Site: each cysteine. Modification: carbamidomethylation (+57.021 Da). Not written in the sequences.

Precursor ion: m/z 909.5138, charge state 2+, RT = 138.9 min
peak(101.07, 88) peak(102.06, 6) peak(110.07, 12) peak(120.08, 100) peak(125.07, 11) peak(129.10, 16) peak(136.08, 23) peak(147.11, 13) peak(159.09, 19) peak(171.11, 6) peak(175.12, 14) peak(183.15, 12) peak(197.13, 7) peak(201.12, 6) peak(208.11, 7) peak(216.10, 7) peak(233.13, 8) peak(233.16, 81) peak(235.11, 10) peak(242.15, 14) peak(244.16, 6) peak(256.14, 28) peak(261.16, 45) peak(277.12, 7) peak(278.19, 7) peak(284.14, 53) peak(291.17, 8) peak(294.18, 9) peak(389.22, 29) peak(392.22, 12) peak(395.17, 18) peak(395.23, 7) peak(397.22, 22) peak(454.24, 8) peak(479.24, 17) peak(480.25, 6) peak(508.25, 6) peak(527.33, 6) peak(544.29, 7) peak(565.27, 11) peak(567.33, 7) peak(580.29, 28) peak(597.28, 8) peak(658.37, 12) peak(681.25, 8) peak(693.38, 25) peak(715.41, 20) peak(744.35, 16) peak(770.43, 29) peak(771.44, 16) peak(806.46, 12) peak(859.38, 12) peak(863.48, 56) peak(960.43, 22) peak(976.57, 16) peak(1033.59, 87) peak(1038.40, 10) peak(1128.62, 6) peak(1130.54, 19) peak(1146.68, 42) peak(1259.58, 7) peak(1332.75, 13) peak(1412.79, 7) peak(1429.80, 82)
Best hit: FLQPWLGLGLLTSTGSK
Confidence: 0.99
Modifications: none; Molecular formula: C86H136N20O23; Bond coverage: 14 of 16; Order taken from the database: F1-L2, G15-S16
Assignments:
F immonium	120.08
Q immonium	101.07
y11	1033.59
y14	1429.80
a2	233.16
y9	863.48
internal PW	284.14
b2	261.16
y12	1146.68
b3	389.22
y15-H2O++	770.43
y6	580.29
internal PW-CO	256.14
y7	693.38
internal PWL	397.22
y14++	715.41
W immonium	159.09
y5	479.24
y1-H2O	129.10
y10	976.57
internal LQ	242.15
y13	1332.75
y1	147.11
y13-NH3++	658.37
y8	806.46
y4	392.22
y3	291.17
internal PWLGL	567.33
internal LG	171.11
Probably mixed in: IYDCELEDVADFEGLTDFSDTFK, 3+, precursor 910.40. Ions: y2 294.18, y3 395.23, y5 597.28, b5 681.25, y6 744.35, y7 859.38, y8 960.43, y10 1130.54, y11 1259.58

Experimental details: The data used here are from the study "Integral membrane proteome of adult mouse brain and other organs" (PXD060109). Sampled organism(s): Mus musculus. Recorded for this sample: genotype: wild type; material: lung; extract: integral membrane fraction (carbonate-extracted); time: adult. The peptides result from digestion with trypsin.